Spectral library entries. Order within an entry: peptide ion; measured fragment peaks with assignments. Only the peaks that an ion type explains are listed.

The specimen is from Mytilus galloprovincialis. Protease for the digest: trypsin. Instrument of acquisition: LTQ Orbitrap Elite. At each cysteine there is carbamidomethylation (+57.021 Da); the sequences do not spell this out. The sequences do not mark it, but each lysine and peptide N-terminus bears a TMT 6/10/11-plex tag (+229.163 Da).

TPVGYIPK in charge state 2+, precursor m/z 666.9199
picco 136.076: 7 <Y immonium>
picco 230.170: 74 <tag ion>
picco 254.150: 18 <internal-PVG>
picco 303.223: 30 <a1>
picco 320.159: 4 <internal-VGY>
picco 331.217: 45 <b1>
picco 376.275: 16 <y1>
picco 417.211: 15 <internal-PVGY>
picco 473.327: 100 <y2>
picco 499.344: 7 <a3>
picco 530.296: 6 <internal-PVGYI>
picco 584.359: 21 <b4>
picco 586.412: 13 <y3>
picco 719.429: 27 <a5>
picco 747.424: 38 <b5>
picco 806.496: 7 <y5>
picco 860.511: 9 <b6>
picco 1002.615: 9 <y7>
Assignment confidence: 99%

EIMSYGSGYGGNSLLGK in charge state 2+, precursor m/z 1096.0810
picco 136.076: 13 <Y immonium>
picco 202.083: 4 <internal-GSG>
picco 230.170: 100 <tag ion>
picco 259.104: 3 <internal-GNS>
picco 316.126: 4 <internal-GGNS>
picco 331.218: 42 <a1>
picco 359.213: 93 <b1>
picco 376.276: 21 <y1>
picco 433.297: 36 <y2>
picco 444.302: 20 <a2>
picco 472.297: 51 <b2>
picco 546.382: 26 <y3>
picco 575.342: 9 <a3>
picco 603.338: 39 <b3>
picco 659.465: 8 <y4>
picco 662.373: 11 <a4>
picco 672.360: 10 <b4-H2O>
picco 690.370: 41 <b4>
picco 746.494: 10 <y5>
picco 825.438: 11 <a5>
picco 843.513: 3 <y6-NH3>
picco 853.438: 14 <b5>
picco 860.543: 4 <y6>
picco 910.455: 13 <b6>
picco 917.567: 7 <y7>
picco 969.489: 5 <a7>
picco 974.583: 12 <y8>
picco 997.485: 11 <b7>
picco 1054.510: 14 <b8>
picco 1137.649: 4 <y9>
picco 1189.582: 7 <a9>
picco 1194.661: 7 <y10>
picco 1217.563: 7 <b9>
picco 1274.587: 6 <b10>
picco 1331.612: 5 <b11>
picco 1445.653: 5 <b12>
picco 1504.694: 5 <a13>
picco 1532.673: 3 <b13>
Assignment confidence: 99%

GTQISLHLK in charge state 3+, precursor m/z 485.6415
picco 101.070: 4 <Q immonium>
picco 110.071: 100 <H immonium>
picco 223.155: 16 <internal-LH-CO>
picco 230.169: 45 <tag ion>
picco 251.150: 9 <internal-LH>
picco 287.191: 5 <b1>
picco 360.243: 5 <a2>
picco 370.227: 5 <b2-H2O>
picco 376.275: 49 <y1>
picco 388.238: 16 <b2>
picco 488.301: 15 <a3>
picco 489.359: 67 <y2>
picco 498.284: 3 <b3-H2O>
picco 516.297: 65 <b3>
picco 601.385: 11 <a4>
picco 626.418: 19 <y3>
picco 629.380: 32 <b4>
picco 688.415: 6 <a5>
picco 698.403: 18 <b5-H2O>
picco 716.413: 43 <b5>
picco 739.502: 5 <y4>
picco 801.500: 11 <a6>
picco 826.536: 5 <y5>
picco 829.498: 9 <b6>
Assignment confidence: 99%